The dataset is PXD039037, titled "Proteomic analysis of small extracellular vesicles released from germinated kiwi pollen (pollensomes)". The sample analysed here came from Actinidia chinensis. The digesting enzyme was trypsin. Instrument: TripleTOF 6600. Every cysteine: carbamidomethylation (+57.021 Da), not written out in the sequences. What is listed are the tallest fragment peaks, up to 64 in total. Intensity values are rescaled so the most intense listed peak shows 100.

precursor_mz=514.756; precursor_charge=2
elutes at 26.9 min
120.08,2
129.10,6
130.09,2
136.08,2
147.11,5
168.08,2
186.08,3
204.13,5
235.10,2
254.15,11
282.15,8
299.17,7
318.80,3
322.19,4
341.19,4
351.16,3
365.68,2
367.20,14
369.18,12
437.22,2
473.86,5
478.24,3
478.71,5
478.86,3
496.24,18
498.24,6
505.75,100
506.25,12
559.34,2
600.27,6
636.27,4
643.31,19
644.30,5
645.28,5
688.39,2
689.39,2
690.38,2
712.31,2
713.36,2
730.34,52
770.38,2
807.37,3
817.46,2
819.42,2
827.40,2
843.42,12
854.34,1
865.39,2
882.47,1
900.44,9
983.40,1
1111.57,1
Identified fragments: 120.08 -> imm F | 130.09 -> y1-NH3 | 136.08 -> imm Y | 147.11 -> y1 | 168.08 -> b2-H2O | 186.08 -> b2 | 204.13 -> y2 | 282.15 -> b3-NH3 | 299.17 -> b3 | 365.68 -> y6 2+ | 367.20 -> y3 | 369.18 -> b4-NH3 | 478.24 -> y4-H2O | 496.24 -> y4 | 505.75 -> parent-H2O 2+ | 506.25 -> parent-NH3 2+ | 643.31 -> y5 | 644.30 -> b6-H2O | 645.28 -> b6-NH3 | 730.34 -> y6 | 807.37 -> b7-H2O | 843.42 -> y7 | 900.44 -> y8
Possible identities:
- QGISFEYGK (0.99)
Molecular formula: C47H69N11O15; Calculated mass: 1027.4975 Da; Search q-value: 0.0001; Protein's organism: Actinidia chinensis